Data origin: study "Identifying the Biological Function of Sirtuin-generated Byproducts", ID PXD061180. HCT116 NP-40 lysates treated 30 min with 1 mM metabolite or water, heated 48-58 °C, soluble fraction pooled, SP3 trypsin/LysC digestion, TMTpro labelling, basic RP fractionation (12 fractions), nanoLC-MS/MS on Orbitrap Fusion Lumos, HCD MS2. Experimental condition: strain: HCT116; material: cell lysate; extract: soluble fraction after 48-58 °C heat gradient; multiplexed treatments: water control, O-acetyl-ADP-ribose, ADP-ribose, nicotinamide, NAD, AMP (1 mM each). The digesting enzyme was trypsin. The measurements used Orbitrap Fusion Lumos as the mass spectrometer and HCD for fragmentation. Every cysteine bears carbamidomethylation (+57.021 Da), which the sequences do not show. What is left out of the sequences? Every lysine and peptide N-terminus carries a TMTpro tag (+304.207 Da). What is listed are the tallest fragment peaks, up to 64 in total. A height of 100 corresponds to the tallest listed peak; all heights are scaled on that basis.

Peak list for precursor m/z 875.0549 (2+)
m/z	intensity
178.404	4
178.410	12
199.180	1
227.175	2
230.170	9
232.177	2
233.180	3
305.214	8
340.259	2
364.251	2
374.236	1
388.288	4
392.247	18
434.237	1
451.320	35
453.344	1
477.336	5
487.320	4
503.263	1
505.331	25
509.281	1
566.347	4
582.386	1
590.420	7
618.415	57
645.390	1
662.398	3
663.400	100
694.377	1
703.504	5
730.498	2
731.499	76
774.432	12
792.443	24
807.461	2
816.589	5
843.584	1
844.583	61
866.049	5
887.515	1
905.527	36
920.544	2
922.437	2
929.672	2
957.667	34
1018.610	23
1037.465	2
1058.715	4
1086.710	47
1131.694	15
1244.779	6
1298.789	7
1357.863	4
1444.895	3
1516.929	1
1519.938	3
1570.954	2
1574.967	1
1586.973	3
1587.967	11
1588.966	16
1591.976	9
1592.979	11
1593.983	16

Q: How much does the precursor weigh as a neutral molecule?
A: Result 1748.095 Da; calc: (m/z − 1.00728) × 2.

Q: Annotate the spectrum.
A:
y3: 663.400
b4: 731.499
b5: 844.583
b3: 618.415
b7: 1086.710
y5: 905.527
y1: 451.320
b6: 957.667
b2: 505.331
y4: 792.443
y6: 1018.610
b1: 392.247
y7: 1131.694
y4-18: 774.432
tag ion: 305.214
a3: 590.420
b9: 1298.789
y8: 1244.779
a2: 477.336
a4: 703.504
a5: 816.589
parent-18^2+: 866.049
a7: 1058.715
y2: 566.347
b2-18: 487.320
y9: 1357.863
int LLL: 340.259
a6: 929.672
int LL: 227.175
a1: 364.251
y3-18: 645.390
y5-18: 887.515
int LLLI: 453.344
int LL-28: 199.180

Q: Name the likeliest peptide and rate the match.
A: SLLLILEPDK, near certain, 99%

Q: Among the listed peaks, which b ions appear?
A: b1, b2, b3, b4, b5, b6, b7 and b9.

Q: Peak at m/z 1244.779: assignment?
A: The ion y8 accounts for m/z 1244.779: the last 8 residues (LLILEPDK), charge 1+.

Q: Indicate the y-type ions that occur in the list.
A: y1, y2, y3, y4, y5, y6, y7, y8 and y9.